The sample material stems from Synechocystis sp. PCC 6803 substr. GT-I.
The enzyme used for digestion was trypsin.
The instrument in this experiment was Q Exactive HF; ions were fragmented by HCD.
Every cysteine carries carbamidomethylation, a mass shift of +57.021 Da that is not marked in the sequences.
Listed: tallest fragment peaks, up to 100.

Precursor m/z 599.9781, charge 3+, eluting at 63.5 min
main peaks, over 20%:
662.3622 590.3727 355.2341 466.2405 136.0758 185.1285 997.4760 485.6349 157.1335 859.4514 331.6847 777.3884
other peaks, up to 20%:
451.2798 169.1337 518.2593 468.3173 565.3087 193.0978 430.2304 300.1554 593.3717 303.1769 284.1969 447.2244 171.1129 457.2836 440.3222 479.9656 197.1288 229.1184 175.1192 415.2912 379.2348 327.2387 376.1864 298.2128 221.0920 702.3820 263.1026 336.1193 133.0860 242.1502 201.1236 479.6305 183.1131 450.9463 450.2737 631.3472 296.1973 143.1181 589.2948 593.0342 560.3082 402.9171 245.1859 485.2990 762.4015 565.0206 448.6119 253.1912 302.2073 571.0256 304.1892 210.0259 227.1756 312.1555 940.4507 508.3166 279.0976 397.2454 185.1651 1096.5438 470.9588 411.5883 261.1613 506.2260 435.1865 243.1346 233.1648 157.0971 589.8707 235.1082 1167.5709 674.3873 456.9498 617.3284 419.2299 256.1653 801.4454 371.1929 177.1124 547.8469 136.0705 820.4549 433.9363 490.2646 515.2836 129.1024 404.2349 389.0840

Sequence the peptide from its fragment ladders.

Neutral precursor mass: 1796.912 Da, from m/z 599.9781 at charge 3+.

y series, read from the C-terminus, starting from water plus a proton (19.018):
y1 175.1192: +156.1014 = R
y? 303.1769: +128.0577 = possibly Q, or A + G
y? 466.2405: +163.0636 = Y
y? 565.3087: +99.0682 = V
y? 662.3622: +97.0535 = P
y? 777.3884: +115.0262 = D
y? 940.4507: +163.0623 = Y
y? 997.4760: +57.0253 = G
y? 1096.5438: +99.0678 = V
y? 1167.5709: +71.0271 = A
Interval from the last y ion to the full peptide (MH+): 630.35 = a gap, not read here

b series from the N-terminal end, starting value H+ (1.007):
b2 185.1285: +184.1212 = possibly A + L/I
b3 300.1554: +115.0269 = D
b4 447.2244: +147.0690 = F
b5 560.3082: +113.0838 = L/I
b6 631.3472: +71.0390 = A
b7 702.3820: +71.0348 = A
b8 801.4454: +99.0634 = V

What the steps support is <gap 184.1212>DFLAAVGYDPVY<gap 128.0577>R; they leave the rest open. Mass does not tell L from I, so L stands for either.

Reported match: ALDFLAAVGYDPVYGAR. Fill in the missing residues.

- AL: calculated 184.121, observed 184.1212
- GA: calculated 128.059, observed 128.0577
Whole peptide: calculated 1796.910 Da, measured 1796.912.

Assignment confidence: near certain, 99%
Labelled peaks:
175.1192 y1
303.1769 y3
466.2405 y4
565.3087 y5
662.3622 y6
331.6847 y6++
777.3884 y7
940.4507 y8
997.4760 y9
1096.5438 y10
1167.5709 y11
185.1285 b2
300.1554 b3
447.2244 b4
560.3082 b5
631.3472 b6
702.3820 b7
801.4454 b8
157.1335 a2
419.2299 a4
674.3873 a7
242.1502 internal-AAV
256.1653 internal-LAA
312.1555 internal-DPV
336.1193 internal-GYD
355.2341 internal-LAAV
376.1864 internal-LDF
435.1865 internal-VGYD
136.0758 imm. Y